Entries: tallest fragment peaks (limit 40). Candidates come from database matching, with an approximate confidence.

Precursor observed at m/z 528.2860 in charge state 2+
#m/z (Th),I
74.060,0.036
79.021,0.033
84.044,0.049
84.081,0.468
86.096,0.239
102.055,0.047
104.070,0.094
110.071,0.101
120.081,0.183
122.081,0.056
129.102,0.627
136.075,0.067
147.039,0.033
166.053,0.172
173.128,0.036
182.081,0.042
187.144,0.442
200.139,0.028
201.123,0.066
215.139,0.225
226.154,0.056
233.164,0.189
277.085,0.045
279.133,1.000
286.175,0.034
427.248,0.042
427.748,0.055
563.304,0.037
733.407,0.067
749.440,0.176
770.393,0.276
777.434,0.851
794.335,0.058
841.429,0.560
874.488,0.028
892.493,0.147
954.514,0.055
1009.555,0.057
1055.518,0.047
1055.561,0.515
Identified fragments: y1 +Y 182.081, y2 +P 279.133, y6 770.393, y7 +A 841.429, y8 +I 954.514, b2 +TI 215.139, b3 +A 286.175, b7 777.434, b8 +P 874.488, a1 74.060, a2 187.144, a7 749.440, precursor 1055.561, imm. L/I 86.096, imm. H 110.071, imm. Y 136.075
Interpretation: TIAPRTHPY, 99%
Mods: none | Calculated monoisotopic mass: 1054.5560 Da | Share of listed intensity explained: 63% | Bonds covered: 5 of 8 | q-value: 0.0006 | Protein: Upstream stimulatory factor 2 (USF2, Q15853) | Protein positions: 213-221 | Order not shown by the fragments: P4-H7

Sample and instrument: The study's record names Homo sapiens and Human immunodeficiency virus 1. Sample conditions: strain: CD4.221-C*12:02; material: B lymphoblastoid cells; treatment: HIV-1 NL4-3 infection; genotype: virus wild type; time: 3 days post infection; extract: HLA class I peptides (W6/32 immunoprecipitation); fraction: odd fraction pool. Which protease was used? None; the peptides were measured undigested. For these measurements the instrument was Q Exactive HF.